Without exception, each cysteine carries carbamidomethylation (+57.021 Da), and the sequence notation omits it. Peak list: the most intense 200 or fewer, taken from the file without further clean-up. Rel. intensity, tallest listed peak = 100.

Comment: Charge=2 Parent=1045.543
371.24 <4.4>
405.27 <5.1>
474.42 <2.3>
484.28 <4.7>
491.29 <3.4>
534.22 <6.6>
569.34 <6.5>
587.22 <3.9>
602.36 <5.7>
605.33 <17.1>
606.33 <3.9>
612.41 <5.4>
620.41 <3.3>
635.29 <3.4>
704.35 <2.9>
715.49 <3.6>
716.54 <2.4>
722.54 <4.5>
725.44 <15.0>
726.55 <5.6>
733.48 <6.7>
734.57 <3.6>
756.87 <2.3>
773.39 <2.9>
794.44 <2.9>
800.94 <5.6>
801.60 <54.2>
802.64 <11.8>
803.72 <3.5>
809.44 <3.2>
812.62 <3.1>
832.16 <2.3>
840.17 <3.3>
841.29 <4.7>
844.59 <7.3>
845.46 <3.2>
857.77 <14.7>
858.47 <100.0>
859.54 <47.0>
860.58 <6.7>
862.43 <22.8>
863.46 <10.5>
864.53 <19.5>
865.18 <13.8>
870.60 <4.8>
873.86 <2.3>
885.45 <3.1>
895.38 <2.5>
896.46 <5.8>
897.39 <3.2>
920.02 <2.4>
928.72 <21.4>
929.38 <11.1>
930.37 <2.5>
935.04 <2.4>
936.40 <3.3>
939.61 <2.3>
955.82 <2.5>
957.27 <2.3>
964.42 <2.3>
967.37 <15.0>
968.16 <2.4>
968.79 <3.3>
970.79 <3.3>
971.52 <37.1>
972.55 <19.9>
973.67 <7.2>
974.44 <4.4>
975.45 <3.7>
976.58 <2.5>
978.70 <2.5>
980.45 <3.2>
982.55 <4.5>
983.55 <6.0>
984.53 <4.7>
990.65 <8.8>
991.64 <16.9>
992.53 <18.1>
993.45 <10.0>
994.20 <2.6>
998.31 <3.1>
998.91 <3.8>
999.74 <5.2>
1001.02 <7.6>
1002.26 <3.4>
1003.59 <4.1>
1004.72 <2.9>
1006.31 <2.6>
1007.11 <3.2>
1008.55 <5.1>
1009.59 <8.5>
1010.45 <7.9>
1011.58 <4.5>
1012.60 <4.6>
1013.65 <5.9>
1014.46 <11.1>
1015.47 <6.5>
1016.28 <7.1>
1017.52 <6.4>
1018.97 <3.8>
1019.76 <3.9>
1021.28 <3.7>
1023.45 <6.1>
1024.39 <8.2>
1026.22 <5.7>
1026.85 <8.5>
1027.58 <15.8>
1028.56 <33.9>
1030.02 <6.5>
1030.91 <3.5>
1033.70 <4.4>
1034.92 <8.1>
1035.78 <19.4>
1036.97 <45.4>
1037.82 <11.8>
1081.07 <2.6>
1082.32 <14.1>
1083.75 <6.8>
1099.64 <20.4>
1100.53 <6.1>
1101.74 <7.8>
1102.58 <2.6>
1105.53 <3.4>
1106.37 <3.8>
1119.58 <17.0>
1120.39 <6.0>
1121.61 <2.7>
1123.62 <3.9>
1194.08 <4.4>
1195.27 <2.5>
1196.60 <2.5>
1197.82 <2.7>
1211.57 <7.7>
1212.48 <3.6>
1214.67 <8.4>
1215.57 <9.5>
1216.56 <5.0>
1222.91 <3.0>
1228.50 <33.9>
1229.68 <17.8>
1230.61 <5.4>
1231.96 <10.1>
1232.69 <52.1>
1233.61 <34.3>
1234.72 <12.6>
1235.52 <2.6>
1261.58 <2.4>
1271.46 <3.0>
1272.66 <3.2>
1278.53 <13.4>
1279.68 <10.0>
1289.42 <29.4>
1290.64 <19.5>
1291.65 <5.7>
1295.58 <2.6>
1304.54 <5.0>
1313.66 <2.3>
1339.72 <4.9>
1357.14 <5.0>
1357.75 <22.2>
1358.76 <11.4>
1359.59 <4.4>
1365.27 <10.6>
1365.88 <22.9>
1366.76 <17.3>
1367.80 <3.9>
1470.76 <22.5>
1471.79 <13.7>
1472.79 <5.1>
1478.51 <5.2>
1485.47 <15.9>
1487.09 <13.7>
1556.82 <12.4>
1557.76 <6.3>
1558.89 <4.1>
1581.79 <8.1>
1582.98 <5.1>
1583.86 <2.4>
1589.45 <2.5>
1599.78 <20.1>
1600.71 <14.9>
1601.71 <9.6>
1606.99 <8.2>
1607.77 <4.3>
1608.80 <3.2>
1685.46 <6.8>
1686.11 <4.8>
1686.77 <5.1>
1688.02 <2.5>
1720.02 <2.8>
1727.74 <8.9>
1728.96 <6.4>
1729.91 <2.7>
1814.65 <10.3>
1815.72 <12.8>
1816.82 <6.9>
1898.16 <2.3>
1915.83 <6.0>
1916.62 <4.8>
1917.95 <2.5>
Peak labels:
mz,ion
405.27,y3
491.29,b4
534.22,y4
602.36,b5-18
605.33,y5
606.33,y5 iso1
620.41,b5
704.35,y6
715.49,b6-18
733.48,b6
734.57,b6 iso1
801.60,y7
802.64,y7 iso1
858.47,y8
859.54,y8 iso1
862.43,b7
863.46,b7 iso1
864.53,y15^2
928.72,y16^2
971.52,y9
972.55,y9 iso1
991.64,b8
1036.97,prec-18^2
1099.64,y10
1100.53,y10 iso1
1119.58,b9
1120.39,b9 iso1
1211.57,y11-17
1212.48,y11-17 iso1
1214.67,b10-18
1215.57,b10-17
1216.56,b10-17 iso1
1228.50,y11
1229.68,y11 iso1
1232.69,b10
1233.61,b10 iso1
1272.66,b11-17
1339.72,y12-18
1357.75,y12
1358.76,y12 iso1
1470.76,y13
1471.79,y13 iso1
1556.82,b14
1557.76,b14 iso1
1581.79,y14-18
1582.98,y14-18 iso1
1599.78,y14
1600.71,y14 iso1
Best match: AYKKELEEQLGPVAEETR (99%)
PTMs: none | Theoretical neutral mass: 2089.0691 Da | Cleavages seen: 14 of 17 | Observed mass: 2089.071 Da | Residues the ladder does not order: A1-Y2, E16-R18

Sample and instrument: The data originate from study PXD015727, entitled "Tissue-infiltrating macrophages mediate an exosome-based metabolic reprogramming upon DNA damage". The sample derives from Mus musculus. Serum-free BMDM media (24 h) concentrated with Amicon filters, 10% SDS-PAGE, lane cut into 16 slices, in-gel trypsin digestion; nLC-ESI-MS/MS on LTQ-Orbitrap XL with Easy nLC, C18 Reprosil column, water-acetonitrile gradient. Experimental condition: run type: fraction series; material: bone marrow-derived macrophage conditioned medium; medium: serum-free medium; time: 24 hours culture; extract: SDS-PAGE gel slices, in-gel trypsin digest. Protease for the digest: trypsin. Fragment m/z values are accurate only to about 0.5.